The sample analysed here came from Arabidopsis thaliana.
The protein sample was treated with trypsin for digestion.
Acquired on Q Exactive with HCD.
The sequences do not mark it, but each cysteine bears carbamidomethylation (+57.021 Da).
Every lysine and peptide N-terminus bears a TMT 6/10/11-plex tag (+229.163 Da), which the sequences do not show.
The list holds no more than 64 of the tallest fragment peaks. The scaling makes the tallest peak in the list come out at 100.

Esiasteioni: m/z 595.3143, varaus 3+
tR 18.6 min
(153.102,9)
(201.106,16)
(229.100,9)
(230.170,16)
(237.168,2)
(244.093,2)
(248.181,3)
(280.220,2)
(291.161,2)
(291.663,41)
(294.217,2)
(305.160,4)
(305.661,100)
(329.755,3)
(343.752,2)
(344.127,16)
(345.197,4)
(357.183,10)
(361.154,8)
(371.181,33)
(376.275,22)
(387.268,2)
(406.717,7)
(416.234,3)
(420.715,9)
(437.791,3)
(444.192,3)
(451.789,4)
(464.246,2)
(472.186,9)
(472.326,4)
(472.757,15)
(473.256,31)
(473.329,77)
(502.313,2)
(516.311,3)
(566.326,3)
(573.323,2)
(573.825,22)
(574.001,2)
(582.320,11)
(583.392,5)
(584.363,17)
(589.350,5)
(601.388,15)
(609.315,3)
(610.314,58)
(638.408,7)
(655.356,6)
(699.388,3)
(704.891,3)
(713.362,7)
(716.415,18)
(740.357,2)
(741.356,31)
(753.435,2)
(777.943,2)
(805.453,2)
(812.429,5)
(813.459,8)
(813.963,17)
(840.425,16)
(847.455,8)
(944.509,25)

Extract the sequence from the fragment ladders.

Converting the precursor at m/z 595.3143 (3+) to neutral mass gives 1782.921 Da.

The y series is read from the C-terminus and starts from water plus a proton (19.018):
y1 376.275: +357.257 = K(+229.16)
y2 473.329: +97.054 = P
y3 601.388: +128.059 = Q
y4 716.415: +115.027 = D
y5 847.455: +131.040 = M
y6 944.509: +97.054 = P
Delta mass, final y ion to intact peptide (MH+): 839.42 = a gap that this step does not resolve

In the b series, reading runs from the N-terminus and begins at a proton (1.007):
b1 345.197: +344.190 = D with the terminal +229.16
b2 416.234: +71.037 = A
b3 473.256: +57.022 = G
b4 610.314: +137.058 = H
b5 741.356: +131.042 = M
b6 840.425: +99.069 = V

Peptide match DAGHMVPMDQPK; calc. mass 1782.916 Da.

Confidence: high, 99%
Explained peaks:
201.106: internal-PM-28
229.100: internal-PM
230.170: cleaved tag
237.168: y2^2
244.093: internal-DQ
305.661: b4^2
344.127: internal-PMD
345.197: b1
371.181: b5^2
376.275: y1
416.234: b2
420.715: b6^2
464.246: y6-17^2
472.186: internal-PMDQ
472.757: y6^2
473.256: b3
473.329: y2
582.320: a4
584.363: y3-17
601.388: y3
610.314: b4
699.388: y4-17
713.362: a5
716.415: y4
741.356: b5
812.429: a6
840.425: b6
847.455: y5
944.509: y6